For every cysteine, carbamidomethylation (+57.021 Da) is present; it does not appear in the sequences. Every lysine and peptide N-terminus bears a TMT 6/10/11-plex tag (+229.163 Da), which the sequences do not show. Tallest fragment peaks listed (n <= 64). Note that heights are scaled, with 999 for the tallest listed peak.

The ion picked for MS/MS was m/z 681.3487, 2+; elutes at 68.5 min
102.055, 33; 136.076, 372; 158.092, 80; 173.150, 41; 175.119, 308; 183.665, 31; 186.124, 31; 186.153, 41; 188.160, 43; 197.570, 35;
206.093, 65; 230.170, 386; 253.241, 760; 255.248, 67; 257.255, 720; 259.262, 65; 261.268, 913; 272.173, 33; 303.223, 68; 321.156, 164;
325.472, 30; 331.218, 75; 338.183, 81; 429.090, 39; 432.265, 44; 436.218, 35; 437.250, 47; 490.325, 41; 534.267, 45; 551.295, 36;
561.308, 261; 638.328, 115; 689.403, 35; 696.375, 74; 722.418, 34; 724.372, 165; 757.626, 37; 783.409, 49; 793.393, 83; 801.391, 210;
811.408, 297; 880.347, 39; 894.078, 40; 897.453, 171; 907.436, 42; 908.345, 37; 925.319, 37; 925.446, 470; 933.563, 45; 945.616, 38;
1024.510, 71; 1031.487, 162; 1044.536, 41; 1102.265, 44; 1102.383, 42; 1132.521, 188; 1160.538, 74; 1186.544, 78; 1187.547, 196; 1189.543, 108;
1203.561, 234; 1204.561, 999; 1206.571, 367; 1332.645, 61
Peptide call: TTEYSNVYR, near certain, 99%
Molecular formula: C57[13C]4H93N14[15N]O20 | Precursor mass error: +0.2 ppm | Intensity explained: 40% | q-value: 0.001 | Source protein: Uncharacterized protein (MGAL_10B032242, A0A8B6H2V7) | Location: 32-40 | Residues whose order the peaks leave open: none
Fragment assignments: {"imm E": 102.055, "imm Y": 136.076, "y1-NH3": 158.092, "y1": 175.119, "intact tag": 230.170, "a1": 303.223, "y2-NH3": 321.156, "b1": 331.218, "y2": 338.183, "b2": 432.265, "y3": 437.250, "y4-NH3": 534.267, "y4": 551.295, "b3": 561.308, "y5": 638.328, "a4": 696.375, "b4": 724.372, "a5": 783.409, "b5-H2O": 793.393, "y6": 801.391, "b5": 811.408, "a6": 897.453, "b6-H2O": 907.436, "b6": 925.446, "b7": 1024.510, "y8": 1031.487}

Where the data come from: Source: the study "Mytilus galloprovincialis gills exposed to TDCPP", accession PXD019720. Source species: Mytilus galloprovincialis. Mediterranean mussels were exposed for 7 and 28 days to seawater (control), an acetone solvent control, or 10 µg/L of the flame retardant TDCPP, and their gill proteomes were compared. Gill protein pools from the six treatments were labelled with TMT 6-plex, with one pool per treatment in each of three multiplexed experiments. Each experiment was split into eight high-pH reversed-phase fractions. Experimental condition: run type: fraction series; material: gills; mixed conditions: control, solvent control (acetone) and TDCPP 10 µg/L at 7 and 28 days; extract: high pH reversed-phase peptide fraction; fraction: fraction 2. Protease for the digest: trypsin. The instrument was LTQ Orbitrap Elite.